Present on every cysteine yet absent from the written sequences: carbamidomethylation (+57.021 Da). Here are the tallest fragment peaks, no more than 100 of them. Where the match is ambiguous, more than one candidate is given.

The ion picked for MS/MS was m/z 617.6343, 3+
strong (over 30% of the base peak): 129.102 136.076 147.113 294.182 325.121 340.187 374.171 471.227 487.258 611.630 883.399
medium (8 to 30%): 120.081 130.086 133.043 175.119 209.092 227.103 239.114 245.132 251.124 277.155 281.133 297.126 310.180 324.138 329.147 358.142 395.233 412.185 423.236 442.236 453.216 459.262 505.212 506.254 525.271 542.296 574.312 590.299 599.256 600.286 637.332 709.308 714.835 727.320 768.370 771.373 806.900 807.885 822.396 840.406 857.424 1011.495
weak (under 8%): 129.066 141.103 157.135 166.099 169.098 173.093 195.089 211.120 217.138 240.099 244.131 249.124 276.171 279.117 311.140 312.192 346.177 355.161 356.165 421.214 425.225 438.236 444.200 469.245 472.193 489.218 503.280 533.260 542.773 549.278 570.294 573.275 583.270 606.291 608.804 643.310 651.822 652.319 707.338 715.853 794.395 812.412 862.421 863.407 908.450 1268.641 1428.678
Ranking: {"HTAICSGIKDMAQQYK": 0.99}
Modifications: only the fixed ones; Chemical formula: C78H127N23O25S2; Error: -0.2 ppm; Explained intensity: 41%; Cleavages seen: 13 of 15; Protein: Complement component c3-1 (C3, F8R8R0); Residues the ladder does not order: A3-I4, S6-G7
Ion assignments: y1 at 147.113, y2 at 310.180, y3 at 438.236, y5 at 637.332, y6 at 768.370, y7 at 883.399, y8 at 1011.495, y8 2+ at 506.254, y11 at 1268.641, y12 at 1428.678, y12 2+ at 714.835, y14 2+ at 806.900, y15 2+ at 857.424, b2 at 239.114, b4 at 423.236, b5 at 583.270, b7 at 727.320, b8 at 840.406, b12 2+ at 643.310, b13 2+ at 707.338, b14 2+ at 771.373, y1-H2O at 129.102, y1-NH3 at 130.086, y3-NH3 at 421.214, b7-H2O at 709.308, b7-H2O 2+ at 355.161, b8-H2O at 822.396, b10-H2O 2+ at 533.260, a2 at 211.120, a8 at 812.412, precursor-H2O 3+ at 611.630, immonium C(cam) at 133.043, immonium Y at 136.076

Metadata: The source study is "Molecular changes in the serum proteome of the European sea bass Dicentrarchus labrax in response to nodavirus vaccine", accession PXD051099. organism=Dicentrarchus labrax. The sample: material: blood serum. Proteins were digested with trypsin. Recorded on Orbitrap Exploris 480.